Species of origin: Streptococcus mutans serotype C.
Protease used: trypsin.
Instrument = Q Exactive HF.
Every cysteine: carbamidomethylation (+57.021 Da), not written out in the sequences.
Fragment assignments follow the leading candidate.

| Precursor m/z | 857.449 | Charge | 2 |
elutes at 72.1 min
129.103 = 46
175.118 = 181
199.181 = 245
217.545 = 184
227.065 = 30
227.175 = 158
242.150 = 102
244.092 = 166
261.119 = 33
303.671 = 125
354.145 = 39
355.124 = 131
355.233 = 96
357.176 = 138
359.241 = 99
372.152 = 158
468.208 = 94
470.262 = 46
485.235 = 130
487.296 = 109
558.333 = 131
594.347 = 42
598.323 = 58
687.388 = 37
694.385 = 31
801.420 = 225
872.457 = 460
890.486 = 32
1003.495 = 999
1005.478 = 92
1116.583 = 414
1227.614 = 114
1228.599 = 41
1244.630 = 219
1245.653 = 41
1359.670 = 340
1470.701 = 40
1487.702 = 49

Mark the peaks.
y1 +R at 175.118, y3 +AL at 359.241, y4 +Q at 487.296, y5 +A at 558.333, y6 +E at 687.388, y7 +N at 801.420, y8 +A at 872.457, y9 +M at 1003.495, y10 +I at 1116.583, y11 +Q at 1244.630, y12 +D at 1359.670, y13 +Q at 1487.702, b2 +IL at 227.175, b3 +Q at 355.233, b4 +D at 470.262, b5 +Q at 598.323, b11 at 1227.614, y13-NH3 at 1470.701, b6-NH3 at 694.385, a2 at 199.181, int. LQ at 242.150, int. QD at 244.092, int. LQD at 357.176, int. QDQ at 372.152, int. LQDQ at 485.235

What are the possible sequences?
ILQDQIMANEAQALR (firm)

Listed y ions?
y1, y3, y4, y5, y6, y7, y8, y9, y10, y11, y12 and y13.

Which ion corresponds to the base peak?
m/z 1003.495 is y9: the last 9 residues (MANEAQALR), charge 1+.

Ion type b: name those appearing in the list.
b2, b3, b4, b5 and b11.